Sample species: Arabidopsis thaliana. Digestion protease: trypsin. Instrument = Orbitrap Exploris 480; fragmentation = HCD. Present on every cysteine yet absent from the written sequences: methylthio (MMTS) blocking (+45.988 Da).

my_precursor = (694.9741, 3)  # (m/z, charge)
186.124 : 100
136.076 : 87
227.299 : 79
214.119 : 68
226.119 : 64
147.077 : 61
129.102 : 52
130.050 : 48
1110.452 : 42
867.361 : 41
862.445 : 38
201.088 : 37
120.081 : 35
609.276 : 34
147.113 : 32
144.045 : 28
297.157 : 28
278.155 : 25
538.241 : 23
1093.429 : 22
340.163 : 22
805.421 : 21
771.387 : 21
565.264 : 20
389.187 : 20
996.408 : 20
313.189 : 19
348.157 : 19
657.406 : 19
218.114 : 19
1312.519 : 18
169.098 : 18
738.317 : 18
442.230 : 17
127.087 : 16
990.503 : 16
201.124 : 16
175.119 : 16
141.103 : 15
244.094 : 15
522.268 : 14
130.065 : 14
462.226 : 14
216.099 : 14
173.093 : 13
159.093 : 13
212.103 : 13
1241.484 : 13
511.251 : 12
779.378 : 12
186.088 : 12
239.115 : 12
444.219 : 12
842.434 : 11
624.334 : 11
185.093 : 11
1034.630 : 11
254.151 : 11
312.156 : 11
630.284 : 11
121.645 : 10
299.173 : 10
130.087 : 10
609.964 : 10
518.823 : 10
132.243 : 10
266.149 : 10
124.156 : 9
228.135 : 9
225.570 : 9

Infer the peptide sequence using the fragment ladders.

Precursor m/z 694.9741, charge 3+, neutral mass 2081.900 Da.

y series from the C-terminal end, starting value H2O + H+ (19.018):
y1 147.113: +128.095 = K
y2 278.155: +131.042 = M
y4 538.241: +260.086 = a gap consistent with E + M
y5 609.276: +71.035 = A
y6 738.317: +129.041 = E
y7 867.361: +129.044 = E
y8 996.408: +129.047 = E
y9 1110.452: +114.044 = N
y10 1241.484: +131.032 = M
y11 1312.519: +71.035 = A
How far from the last y ion to MH+? 770.39 = unidentified residues

The b ladder begins at 1.007 (a proton) and is read from the N-terminus:
b2 214.119: +213.112 = a gap consistent with G + R, or N + V
b3 313.189: +99.070 = V
b4 442.230: +129.041 = E
b 771.387: +329.157 = unidentified residues
b 842.434: +71.047 = A

What the steps support is [213.112 Da]VE[329.157 Da]AMNEEEA[260.086 Da]MK; they leave the rest open.

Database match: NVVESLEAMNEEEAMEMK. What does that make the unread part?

Gap 213.112 -> NV (213.111)
Gap 329.157 -> SLE (329.159)
Gap 260.086 -> ME (260.083)
Peptide mass: 2081.896 Da (calculated).

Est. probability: 99%
Ion assignments:
| m/z | ion |
|---|---|
| 147.11 | y1 |
| 278.16 | y2 |
| 538.24 | y4 |
| 609.28 | y5 |
| 738.32 | y6 |
| 867.36 | y7 |
| 996.41 | y8 |
| 1110.45 | y9 |
| 1241.48 | y10 |
| 1312.52 | y11 |
| 214.12 | b2 |
| 313.19 | b3 |
| 442.23 | b4 |
| 771.39 | b7 |
| 842.43 | b8 |
| 129.10 | y1-H2O |
| 130.09 | y1-NH3 |
| 389.19 | y3-H2O |
| 1093.43 | y9-NH3 |
| 511.25 | b5-H2O |
| 624.33 | b6-H2O |
| 186.12 | a2 |